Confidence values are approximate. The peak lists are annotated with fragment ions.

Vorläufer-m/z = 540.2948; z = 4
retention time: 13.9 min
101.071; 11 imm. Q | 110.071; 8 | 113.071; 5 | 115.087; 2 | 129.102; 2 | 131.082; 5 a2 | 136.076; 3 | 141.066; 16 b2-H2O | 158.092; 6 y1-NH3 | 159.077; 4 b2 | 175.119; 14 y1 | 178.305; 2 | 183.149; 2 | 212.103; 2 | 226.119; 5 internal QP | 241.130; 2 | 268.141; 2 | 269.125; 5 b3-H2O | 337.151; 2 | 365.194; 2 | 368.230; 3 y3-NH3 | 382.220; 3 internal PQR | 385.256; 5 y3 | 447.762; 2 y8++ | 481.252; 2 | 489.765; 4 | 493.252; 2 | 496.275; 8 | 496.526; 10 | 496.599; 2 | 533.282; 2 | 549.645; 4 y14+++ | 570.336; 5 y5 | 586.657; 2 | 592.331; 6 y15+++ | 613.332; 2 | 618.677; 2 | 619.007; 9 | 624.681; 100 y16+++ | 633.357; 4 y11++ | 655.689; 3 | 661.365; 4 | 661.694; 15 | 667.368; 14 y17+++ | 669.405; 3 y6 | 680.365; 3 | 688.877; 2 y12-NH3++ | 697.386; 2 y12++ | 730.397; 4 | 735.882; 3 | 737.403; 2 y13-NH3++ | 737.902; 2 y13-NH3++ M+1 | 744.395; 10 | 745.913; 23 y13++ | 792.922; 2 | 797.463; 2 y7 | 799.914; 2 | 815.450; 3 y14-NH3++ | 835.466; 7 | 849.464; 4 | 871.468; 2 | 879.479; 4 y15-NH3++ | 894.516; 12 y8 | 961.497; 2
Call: GTQPQRPQSQRPQVGQPIR
Certainty: 99%
Elemental formula: C90H152N34O28
Error: -0.7 ppm
Backbone bonds with an ion: 13 of 18
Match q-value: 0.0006
From protein: Chitin-binding type-2 domain-containing protein (O3P69_006530, A0AAW0U645)
Residues: 548-566
Measured neutral mass: 2157.150 Da
Peptide ends: one end was not made by the enzyme
Residues whose order the peaks leave open: G1-T2, S9-R11, G15-Q16, P17-I18

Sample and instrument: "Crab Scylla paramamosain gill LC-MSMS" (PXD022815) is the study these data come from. The sample was obtained from Scylla paramamosain. Enzyme: trypsin. For these measurements the instrument was Orbitrap Fusion Lumos and fragmentation was done by HCD.